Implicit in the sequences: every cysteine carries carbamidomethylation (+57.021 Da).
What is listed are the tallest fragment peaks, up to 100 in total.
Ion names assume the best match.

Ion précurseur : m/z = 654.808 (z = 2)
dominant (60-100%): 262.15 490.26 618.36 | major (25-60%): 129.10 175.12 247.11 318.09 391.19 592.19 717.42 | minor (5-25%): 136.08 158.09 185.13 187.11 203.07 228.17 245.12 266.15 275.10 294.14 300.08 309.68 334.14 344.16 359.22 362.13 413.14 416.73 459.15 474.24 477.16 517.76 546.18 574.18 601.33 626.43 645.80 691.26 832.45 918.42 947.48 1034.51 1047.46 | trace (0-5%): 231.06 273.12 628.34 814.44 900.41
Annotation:
  175.12 y1
  262.15 y2
  391.19 y3
  490.26 y4
  618.36 y5
  309.68 y5^2
  717.42 y6
  359.22 y6^2
  832.45 y7
  416.73 y7^2
  947.48 y8
  474.24 y8^2
  1034.51 y9
  517.76 y9^2
  275.10 b2
  362.13 b3
  477.16 b4
  592.19 b5
  691.26 b6
  918.42 b8
  1047.46 b9
  158.09 y1-NH3
  245.12 y2-NH3
  601.33 y5-NH3
  814.44 y7-H2O
  459.15 b4-H2O
  574.18 b5-H2O
  900.41 b8-H2O
  247.11 a2
  334.14 a3
  645.80 parent-H2O^2
  203.07 internal SD
  228.17 internal VK
  231.06 internal DD
  300.08 internal SDD-H2O
  318.09 internal SDD
  136.08 immonium Y
Peptide: (pyro)-QYSDDVKVESR
P(correct): 99%
Molecular formula: C55H85N15O22
Calculated mass: 1307.5994 Da
Explained intensity: 90%
From protein: Collagen alpha-3(VI) chain (COL6A3, P12111)
Protein's organism: Homo sapiens
Neutral mass: 1307.601 Da
Residues whose order the peaks leave open: Q1-Y2

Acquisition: The sample was taken from Homo sapiens. Sample conditions: clinical group: histologically normal; time: adult; material: gallbladder; extract: SDS-PAGE gel protein fractionation; method: gel fractionation, LTQ Orbitrap Elite; fraction: 23. Ion dissociation was performed by HCD.